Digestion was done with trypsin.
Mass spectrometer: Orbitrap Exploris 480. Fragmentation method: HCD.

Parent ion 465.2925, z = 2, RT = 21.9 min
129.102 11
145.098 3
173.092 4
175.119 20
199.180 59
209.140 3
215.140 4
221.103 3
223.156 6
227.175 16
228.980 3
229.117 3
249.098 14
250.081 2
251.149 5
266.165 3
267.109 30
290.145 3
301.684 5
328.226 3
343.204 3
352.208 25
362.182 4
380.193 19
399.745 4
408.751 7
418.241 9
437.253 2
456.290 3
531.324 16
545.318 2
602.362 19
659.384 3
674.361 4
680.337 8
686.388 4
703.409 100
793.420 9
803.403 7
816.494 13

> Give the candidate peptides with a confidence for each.
IITAIKDR
Match confidence: secure

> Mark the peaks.
145.098 (internal TA-CO), 173.092 (internal TA), 175.119 (y1+), 199.180 (a2+), 215.140 (internal IT), 227.175 (b2+), 266.165 (y4++), 290.145 (y2+), 301.684 (y5++), 328.226 (b3+), 343.204 (y6-H2O++), 352.208 (y6++), 399.745 (y7-H2O++), 408.751 (y7++), 418.241 (y3+), 456.290 (prec-H2O++), 531.324 (y4+), 602.362 (y5+), 686.388 (y6-NH3+), 703.409 (y6+), 816.494 (y7+)

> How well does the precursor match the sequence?
Theory gives m/z 465.2926; the error is then -0.1 ppm.